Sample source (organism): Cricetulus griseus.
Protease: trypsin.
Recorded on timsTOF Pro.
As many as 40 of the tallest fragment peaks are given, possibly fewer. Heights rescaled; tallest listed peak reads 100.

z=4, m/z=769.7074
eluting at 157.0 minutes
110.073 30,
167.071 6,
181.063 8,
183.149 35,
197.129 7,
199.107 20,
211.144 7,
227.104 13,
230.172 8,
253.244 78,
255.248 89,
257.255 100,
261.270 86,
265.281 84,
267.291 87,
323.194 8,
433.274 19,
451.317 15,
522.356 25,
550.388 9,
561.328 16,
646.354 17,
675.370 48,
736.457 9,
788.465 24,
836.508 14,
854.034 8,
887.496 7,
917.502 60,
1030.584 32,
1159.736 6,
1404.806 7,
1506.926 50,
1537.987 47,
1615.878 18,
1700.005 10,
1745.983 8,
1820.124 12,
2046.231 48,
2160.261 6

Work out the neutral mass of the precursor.
3074.800 Da, calculated as (m/z − 1.00728) × 4.

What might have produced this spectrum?
(+304.21)-QQNIEIPEISLPIHPIITNVAK(+304.21)
Confidence: 99%

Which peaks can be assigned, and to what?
[(451.317, "y1 +K(+304.21)"), (522.356, "y2 +A"), (836.508, "y5 +TNV"), (1159.736, "y8 +PII"), (1506.926, "y11 +PIH"), (854.034, "y13²⁺ +SL"), (1820.124, "y14 +I"), (2046.231, "y16 +PE"), (433.274, "b1 +(+304.21)-Q"), (561.328, "b2 +Q"), (675.370, "b3 +N"), (788.465, "b4 +I"), (917.502, "b5 +E"), (1030.584, "b6 +I"), (110.073, "imm H")]

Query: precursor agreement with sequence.
The computed m/z is 769.7070; the error is therefore +0.5 ppm.

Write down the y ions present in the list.
y1, y2, y5, y8, y11, y13, y14 and y16.

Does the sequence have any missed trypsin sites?
Zero.